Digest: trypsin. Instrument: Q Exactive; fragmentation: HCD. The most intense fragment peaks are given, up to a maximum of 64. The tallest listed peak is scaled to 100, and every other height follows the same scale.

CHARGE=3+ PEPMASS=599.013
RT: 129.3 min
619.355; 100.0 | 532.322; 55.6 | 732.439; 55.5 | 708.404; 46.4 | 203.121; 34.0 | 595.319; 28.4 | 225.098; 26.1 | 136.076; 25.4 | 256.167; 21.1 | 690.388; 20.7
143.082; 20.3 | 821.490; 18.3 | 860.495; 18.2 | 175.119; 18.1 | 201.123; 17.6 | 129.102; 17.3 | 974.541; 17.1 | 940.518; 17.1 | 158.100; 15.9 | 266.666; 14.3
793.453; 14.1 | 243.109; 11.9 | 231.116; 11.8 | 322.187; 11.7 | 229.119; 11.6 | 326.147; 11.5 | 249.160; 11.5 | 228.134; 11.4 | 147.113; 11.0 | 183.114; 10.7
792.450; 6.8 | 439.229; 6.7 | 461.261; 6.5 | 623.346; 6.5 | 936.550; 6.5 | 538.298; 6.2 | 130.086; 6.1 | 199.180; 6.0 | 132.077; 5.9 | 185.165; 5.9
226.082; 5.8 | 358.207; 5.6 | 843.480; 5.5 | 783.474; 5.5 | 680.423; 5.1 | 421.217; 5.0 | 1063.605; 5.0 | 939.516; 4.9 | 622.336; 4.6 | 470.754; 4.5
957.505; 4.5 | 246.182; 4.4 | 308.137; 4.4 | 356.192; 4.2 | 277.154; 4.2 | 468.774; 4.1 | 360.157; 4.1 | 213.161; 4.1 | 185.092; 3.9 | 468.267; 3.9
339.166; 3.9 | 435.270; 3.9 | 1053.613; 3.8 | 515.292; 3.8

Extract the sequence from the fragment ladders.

The precursor, m/z 599.013 with charge state 3+, has neutral mass 1794.017 Da.

y ions read from the C-terminal end; the starting point is water plus a proton (19.018):
y1 175.119: +156.101 = R
y2 322.187: +147.068 = F
y3 435.270: +113.083 = L/I
y4 532.322: +97.052 = P
y5 619.355: +87.033 = S
y6 732.439: +113.084 = L/I
y7 860.495: +128.056 = Q
y8 974.541: +114.046 = N
Final y -> MH+: 820.48 = an unassigned stretch

b series | from N-terminus | start H+ (1.007):
b2 225.098: +224.091 = possibly H + S
b3 326.147: +101.049 = T
b4 439.229: +113.082 = L/I
b5 538.298: +99.069 = V
b6 595.319: +57.021 = G
b7 708.404: +113.085 = L/I
b8 821.490: +113.086 = L/I

From these steps alone: {224.091}TLVGLLNQLSPLFR. Mass does not tell L from I, so L stands for either.

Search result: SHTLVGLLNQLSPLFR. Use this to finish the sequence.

SH accounts for the 224.091 gap (calc. 224.091).
Total: 1794.015 Da calculated, 1794.017 Da from the precursor.

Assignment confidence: confident
Marked peaks: y1 175.119, y2 322.187, y3 435.270, y4 532.322, y4^2 266.666, y5 619.355, y6 732.439, y7 860.495, y8 974.541, b2 225.098, b3 326.147, b4 439.229, b5 538.298, b6 595.319, b7 708.404, b8 821.490, b9^2 468.267, y4-NH3 515.292, y6-NH3^2 358.207, b3-H2O 308.137, b4-H2O 421.217, b7-H2O 690.388, b12-H2O^2 623.346, int. LS-H2O 183.114, int. SP 185.092, int. LV-CO 185.165, int. LS 201.123, int. LV 213.161, int. LN 228.134, int. NQ 243.109, int. LNQ 356.192